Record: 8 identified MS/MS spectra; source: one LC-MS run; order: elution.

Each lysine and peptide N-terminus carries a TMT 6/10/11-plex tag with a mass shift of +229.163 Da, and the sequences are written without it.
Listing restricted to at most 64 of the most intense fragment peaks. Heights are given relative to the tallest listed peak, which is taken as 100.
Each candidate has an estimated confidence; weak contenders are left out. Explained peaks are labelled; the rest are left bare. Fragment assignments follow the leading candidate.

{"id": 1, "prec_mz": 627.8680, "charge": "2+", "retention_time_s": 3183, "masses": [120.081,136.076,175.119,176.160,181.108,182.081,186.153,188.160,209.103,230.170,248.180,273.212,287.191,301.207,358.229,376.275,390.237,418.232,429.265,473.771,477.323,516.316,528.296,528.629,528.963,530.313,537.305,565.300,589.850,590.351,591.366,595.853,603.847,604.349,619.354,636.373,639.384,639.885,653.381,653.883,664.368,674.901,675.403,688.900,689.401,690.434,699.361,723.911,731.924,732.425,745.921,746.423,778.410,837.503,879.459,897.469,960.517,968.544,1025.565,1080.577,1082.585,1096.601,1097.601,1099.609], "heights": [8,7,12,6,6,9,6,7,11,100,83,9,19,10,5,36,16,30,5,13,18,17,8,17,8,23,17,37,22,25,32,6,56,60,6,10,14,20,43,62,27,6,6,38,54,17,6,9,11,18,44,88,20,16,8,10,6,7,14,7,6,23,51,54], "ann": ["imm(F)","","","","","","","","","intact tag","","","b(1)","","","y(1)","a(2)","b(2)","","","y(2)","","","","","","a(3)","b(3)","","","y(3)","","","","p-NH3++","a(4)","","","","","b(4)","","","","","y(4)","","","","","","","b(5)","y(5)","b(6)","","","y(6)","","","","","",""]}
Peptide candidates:
* GMFVNTK, probability 0.99
PTMs: only the fixed ones
Chemical formula: C51[13C]8H97N11[15N]2O14S
Theoretical neutral mass: 1253.7208 Da
Source protein: RE03989p (Dmel\CG6830, Q9VGJ8)
Protein positions: 672-678
Organism: Drosophila melanogaster

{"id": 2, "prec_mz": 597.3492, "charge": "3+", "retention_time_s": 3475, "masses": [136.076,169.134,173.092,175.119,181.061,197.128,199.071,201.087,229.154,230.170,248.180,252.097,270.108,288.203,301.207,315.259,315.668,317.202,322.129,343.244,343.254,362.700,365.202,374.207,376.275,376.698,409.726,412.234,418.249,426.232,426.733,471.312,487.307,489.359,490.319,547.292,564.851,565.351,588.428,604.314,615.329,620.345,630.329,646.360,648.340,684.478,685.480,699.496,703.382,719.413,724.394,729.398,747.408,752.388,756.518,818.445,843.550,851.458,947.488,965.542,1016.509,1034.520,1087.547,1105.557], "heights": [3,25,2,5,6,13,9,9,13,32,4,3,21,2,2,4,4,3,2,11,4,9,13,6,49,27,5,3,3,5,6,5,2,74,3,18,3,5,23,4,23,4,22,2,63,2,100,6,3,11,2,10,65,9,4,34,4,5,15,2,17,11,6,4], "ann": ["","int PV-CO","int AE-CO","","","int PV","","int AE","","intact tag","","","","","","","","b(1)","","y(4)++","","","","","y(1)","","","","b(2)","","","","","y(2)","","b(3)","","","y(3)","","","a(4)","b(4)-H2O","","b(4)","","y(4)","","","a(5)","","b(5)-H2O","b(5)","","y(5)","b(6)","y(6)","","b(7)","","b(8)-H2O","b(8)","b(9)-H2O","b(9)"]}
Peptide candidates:
* STETVAESAPVLK, probability 0.99
PTMs: only the fixed ones
Chemical formula: C73[13C]8H138N16[15N]2O26
Theoretical neutral mass: 1789.0239 Da
Source protein: Protein bangles and beads (bnb, P29746)
Protein positions: 302-314
Organism: Drosophila melanogaster

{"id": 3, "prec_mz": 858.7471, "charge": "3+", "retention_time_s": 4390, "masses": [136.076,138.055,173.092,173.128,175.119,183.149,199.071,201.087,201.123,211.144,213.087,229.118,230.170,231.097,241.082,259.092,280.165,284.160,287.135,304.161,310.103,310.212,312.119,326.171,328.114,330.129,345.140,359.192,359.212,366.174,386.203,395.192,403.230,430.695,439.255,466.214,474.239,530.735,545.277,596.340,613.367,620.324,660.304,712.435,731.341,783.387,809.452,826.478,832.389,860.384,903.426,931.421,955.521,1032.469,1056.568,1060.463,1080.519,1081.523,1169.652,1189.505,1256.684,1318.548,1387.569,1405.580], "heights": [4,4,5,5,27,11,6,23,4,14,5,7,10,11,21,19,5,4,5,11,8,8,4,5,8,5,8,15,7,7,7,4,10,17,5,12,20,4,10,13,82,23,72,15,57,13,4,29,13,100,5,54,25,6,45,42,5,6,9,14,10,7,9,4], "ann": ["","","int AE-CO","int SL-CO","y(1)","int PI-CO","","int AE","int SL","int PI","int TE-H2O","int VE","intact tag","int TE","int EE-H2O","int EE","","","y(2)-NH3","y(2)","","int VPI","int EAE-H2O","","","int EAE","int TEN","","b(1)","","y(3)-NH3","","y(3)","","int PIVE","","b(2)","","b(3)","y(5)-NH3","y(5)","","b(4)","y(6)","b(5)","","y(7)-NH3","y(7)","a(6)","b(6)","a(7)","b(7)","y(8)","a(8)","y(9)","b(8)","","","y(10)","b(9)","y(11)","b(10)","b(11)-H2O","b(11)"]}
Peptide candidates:
* EDADAEAEEESLTENVPIVER, probability 0.99
PTMs: only the fixed ones
Chemical formula: C104[13C]4H173N26[15N]O45
Theoretical neutral mass: 2573.2183 Da

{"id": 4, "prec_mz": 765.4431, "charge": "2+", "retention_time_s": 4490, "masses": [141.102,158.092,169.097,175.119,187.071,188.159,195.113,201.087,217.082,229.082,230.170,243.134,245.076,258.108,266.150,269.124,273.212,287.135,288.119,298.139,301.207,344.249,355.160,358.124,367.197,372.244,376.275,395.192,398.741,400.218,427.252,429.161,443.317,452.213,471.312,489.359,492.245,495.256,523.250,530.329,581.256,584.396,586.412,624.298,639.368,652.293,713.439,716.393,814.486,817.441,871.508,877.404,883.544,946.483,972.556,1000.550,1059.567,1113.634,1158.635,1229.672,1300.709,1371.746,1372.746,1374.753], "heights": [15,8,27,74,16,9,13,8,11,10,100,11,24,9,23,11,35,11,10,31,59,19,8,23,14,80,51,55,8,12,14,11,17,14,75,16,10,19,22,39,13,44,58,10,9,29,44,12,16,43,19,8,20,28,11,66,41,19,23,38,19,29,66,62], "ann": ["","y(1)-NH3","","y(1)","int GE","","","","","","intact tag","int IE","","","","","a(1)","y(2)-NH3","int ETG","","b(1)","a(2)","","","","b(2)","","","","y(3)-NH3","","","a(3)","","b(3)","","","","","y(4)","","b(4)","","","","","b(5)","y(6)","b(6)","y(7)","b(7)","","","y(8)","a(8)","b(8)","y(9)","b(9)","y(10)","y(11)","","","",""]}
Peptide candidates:
* AAVIETGELLER, probability 0.99
PTMs: only the fixed ones
Chemical formula: C64[13C]4H117N16[15N]O22
Theoretical neutral mass: 1528.8664 Da

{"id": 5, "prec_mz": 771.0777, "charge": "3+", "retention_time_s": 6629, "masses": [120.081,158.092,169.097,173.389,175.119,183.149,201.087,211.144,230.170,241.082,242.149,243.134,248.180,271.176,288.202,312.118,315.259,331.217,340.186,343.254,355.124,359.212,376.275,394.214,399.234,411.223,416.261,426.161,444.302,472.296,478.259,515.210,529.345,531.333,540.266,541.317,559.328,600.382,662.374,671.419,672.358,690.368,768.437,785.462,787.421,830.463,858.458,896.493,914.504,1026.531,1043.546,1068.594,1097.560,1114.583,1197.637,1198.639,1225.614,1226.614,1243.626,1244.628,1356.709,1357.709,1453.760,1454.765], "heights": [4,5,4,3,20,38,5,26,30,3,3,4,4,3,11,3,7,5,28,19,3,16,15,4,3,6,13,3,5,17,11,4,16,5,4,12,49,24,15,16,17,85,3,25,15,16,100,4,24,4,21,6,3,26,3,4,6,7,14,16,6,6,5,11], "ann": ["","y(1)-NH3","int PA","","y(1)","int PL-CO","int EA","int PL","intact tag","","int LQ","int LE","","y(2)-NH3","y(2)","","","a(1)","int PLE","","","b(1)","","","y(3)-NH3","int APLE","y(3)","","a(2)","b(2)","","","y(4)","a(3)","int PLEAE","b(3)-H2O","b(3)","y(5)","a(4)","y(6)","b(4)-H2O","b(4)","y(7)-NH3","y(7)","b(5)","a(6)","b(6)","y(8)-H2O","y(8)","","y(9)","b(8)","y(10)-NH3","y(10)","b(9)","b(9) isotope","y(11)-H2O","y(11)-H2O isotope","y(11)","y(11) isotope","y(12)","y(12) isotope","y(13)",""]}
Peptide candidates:
* ELSMPAPLEAEENAALQLR, probability 0.99
PTMs: only the fixed ones
Chemical formula: C97[13C]4H168N25[15N]O33S
Theoretical neutral mass: 2310.2092 Da

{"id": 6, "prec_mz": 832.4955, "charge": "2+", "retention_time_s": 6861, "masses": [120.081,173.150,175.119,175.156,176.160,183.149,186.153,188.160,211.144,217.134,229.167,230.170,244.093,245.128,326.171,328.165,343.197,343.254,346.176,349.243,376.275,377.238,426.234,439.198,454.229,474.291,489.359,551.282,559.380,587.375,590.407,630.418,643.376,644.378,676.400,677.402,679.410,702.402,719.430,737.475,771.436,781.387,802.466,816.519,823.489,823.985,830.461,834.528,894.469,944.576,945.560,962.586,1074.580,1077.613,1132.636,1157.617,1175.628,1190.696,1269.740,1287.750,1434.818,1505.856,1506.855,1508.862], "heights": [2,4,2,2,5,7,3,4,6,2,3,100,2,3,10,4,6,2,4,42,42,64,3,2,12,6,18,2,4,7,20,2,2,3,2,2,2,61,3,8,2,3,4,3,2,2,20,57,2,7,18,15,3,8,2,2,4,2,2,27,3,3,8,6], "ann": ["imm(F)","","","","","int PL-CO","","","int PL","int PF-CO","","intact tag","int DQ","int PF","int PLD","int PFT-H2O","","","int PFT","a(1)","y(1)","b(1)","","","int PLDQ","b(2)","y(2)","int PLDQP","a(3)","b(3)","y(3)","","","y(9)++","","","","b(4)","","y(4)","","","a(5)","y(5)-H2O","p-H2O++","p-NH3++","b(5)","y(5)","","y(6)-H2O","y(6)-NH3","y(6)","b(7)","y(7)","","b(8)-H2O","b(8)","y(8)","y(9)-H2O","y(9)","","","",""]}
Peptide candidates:
* FPLDQPFTIK, probability 0.99
PTMs: only the fixed ones
Chemical formula: C75[13C]8H128N14[15N]2O19
Theoretical neutral mass: 1662.9751 Da
Source protein: Atypical protein kinase C (aPKC, A1Z9X0)
Protein positions: 65-74
Organism: Drosophila melanogaster

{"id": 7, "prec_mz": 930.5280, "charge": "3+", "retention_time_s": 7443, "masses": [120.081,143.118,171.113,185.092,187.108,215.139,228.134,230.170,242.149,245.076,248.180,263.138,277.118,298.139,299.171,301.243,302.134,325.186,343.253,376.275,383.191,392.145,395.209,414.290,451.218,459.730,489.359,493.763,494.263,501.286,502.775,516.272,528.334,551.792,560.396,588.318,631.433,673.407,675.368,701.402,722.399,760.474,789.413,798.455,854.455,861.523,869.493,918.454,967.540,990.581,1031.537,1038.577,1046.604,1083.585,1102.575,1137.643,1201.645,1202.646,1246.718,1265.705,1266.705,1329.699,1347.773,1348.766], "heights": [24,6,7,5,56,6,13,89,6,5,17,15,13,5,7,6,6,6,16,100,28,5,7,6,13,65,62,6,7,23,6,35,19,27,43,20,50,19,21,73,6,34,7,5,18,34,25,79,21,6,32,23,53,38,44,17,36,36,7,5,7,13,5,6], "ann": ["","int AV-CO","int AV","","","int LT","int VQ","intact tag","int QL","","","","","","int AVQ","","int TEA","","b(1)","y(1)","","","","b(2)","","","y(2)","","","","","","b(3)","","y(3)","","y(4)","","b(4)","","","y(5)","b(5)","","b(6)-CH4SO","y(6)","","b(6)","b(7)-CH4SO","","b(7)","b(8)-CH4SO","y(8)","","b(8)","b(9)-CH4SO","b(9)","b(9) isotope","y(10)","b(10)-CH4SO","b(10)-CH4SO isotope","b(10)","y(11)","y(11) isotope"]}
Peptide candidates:
* LANM(ox)NEIAVQLTSLGQTEAALK, probability 0.90
PTMs: oxidation on M4
Chemical formula: C115[13C]8H211N29[15N]2O39S
Theoretical neutral mass: 2788.5410 Da
Source protein: Spectrin alpha chain (alpha-Spec, P13395)
Protein positions: 1130-1151
Organism: Drosophila melanogaster

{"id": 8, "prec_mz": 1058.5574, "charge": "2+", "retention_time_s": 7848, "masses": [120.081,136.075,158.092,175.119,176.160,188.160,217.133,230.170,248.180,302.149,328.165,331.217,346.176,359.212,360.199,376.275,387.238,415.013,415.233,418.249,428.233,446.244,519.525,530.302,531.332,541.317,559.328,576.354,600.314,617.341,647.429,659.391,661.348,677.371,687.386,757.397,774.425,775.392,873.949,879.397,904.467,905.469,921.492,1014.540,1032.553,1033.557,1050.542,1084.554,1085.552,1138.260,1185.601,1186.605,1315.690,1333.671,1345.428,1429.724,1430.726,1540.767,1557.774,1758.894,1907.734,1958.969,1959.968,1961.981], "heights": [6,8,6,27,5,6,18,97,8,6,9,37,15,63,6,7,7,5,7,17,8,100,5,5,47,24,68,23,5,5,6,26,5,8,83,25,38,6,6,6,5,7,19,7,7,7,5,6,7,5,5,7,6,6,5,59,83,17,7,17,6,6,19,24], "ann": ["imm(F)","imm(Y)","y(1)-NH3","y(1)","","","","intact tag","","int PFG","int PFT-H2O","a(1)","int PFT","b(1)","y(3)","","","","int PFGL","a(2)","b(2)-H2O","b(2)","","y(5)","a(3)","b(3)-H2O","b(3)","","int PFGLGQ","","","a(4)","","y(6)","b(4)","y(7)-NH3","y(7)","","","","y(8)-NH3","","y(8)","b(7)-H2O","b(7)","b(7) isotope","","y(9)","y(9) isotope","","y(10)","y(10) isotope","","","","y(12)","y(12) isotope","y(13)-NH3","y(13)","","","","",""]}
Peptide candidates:
* ESIQPFTYFPFGLGQR, probability 0.99
PTMs: only the fixed ones
Chemical formula: C98[13C]4H147N22[15N]O26
Theoretical neutral mass: 2115.0992 Da
Source protein: Probable cytochrome P450 9f2 (Cyp9f2, Q9VG82)
Protein positions: 443-458
Organism: Drosophila melanogaster

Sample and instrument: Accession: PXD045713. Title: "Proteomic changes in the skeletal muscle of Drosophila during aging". The sample was sourced from Drosophila melanogaster. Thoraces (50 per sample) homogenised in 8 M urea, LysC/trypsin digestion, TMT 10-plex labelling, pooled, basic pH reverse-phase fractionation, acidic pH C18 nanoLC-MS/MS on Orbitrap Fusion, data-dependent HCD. The sample: run type: fraction series; strain: w1118; material: thorax (skeletal muscle), male; mixed conditions: age 1 week and 8 weeks; fraction: 10. The enzyme used for digestion was trypsin. These are HCD spectra acquired on Orbitrap Fusion.